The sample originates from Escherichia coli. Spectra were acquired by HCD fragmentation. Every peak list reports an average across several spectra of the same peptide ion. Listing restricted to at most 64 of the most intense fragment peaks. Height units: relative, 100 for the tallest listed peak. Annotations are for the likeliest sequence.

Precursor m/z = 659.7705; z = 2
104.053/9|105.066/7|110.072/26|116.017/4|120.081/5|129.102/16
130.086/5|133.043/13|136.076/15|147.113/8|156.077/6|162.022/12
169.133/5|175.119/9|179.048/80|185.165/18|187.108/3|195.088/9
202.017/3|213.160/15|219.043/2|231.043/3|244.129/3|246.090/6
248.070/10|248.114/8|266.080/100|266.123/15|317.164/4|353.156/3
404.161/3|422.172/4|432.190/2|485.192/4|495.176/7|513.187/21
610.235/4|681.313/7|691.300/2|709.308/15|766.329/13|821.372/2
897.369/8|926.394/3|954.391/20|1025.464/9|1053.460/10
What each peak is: 179.05 -> y1 +C[Carbamidomethyl], 266.08 -> y2 +S, 422.17 -> y4 +GV, 195.09 -> b2 +HG, 266.12 -> b3 +A, 353.16 -> b4 +S, 513.19 -> b5 +C[Carbamidomethyl], 610.24 -> b6 +P, 709.31 -> b7 +V, 766.33 -> b8 +G, 897.37 -> b9 +M, 954.39 -> b10 +G, 1053.46 -> b11 +V, 248.07 -> y2-H2O, 404.16 -> y4-H2O, 248.11 -> b3-H2O, 495.18 -> b5-H2O, 691.30 -> b7-H2O, 485.19 -> a5, 681.31 -> a7, 926.39 -> a10, 1025.46 -> a11, 187.11 -> internal-VS, 244.13 -> internal-GVS, 246.09 -> internal-GMG, 104.05 -> Imm-M, 110.07 -> Imm-H, 133.04 -> Imm-C(cam)
Candidate: HGASC[Carbamidomethyl]PVGMGVSC[Carbamidomethyl]
Chance of being right: 99%
Could also be: nothing close
Monoisotopic mass: 1317.5264 Da
Explained intensity: 75%
Bond coverage: 11 of 12
Residues whose order the peaks leave open: H1-G2